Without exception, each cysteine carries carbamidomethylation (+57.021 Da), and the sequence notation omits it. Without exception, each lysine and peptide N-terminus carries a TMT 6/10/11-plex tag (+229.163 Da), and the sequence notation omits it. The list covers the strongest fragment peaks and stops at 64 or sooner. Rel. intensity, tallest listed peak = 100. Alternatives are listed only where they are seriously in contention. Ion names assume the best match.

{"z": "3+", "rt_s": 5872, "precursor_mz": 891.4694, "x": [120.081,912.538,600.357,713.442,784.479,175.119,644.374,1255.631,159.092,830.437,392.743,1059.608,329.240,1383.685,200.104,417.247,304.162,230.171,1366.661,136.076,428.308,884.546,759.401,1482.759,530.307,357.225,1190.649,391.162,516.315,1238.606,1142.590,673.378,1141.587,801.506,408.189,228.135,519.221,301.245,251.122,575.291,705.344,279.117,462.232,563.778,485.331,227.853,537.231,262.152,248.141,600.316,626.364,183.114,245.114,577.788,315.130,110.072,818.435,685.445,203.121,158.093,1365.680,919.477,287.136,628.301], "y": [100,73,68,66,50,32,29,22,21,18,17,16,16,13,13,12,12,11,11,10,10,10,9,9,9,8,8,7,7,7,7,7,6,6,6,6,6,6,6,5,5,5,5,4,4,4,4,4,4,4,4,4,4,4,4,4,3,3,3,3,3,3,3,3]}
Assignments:
* 175.119 = y1 +R
* 304.162 = y2 +E
* 417.247 = y3 +L
* 516.315 = y4 +V
* 644.374 = y5 +Q
* 759.401 = y6 +D
* 830.437 = y7 +A
* 1141.587 = y10 +D[Dehydrated]LT
* 1255.631 = y11 +N
* 1383.685 = y12 +Q
* 1482.759 = y13 +V
* 329.240 = b1 +V
* 428.308 = b2 +V
* 485.331 = b3 +G
* 600.357 = b4 +D
* 713.442 = b5 +L
* 784.479 = b6 +A
* 912.538 = b7 +Q
* 1059.608 = b8 +F
* 1190.649 = b9 +M
* 158.093 = y1-NH3
* 287.136 = y2-NH3
* 626.364 = y5-H2O
* 1238.606 = y11-NH3
* 1365.680 = y12-H2O
* 1366.661 = y12-NH3
* 301.245 = a1
* 685.445 = a5
* 884.546 = a7
* 200.104 = int(AQ)
* 228.135 = int(VQ)
* 251.122 = int(FM-CO)
* 279.117 = int(FM)
* 315.130 = int(ADQ)
* 120.081 = immonium F
* 230.171 = tag ion
* 1142.590 = y10+i
Possible peptides:
#1 VVGDLAQFMVQND[Dehydrated]LTADQVLER (75%)
#2 VVGDLAQFMVQNDLT[Dehydrated]ADQVLER (10%)
Observed mass: 2671.386 Da

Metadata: Taxon: Drosophila melanogaster. Proteins were digested with trypsin. Acquired with HCD fragmentation.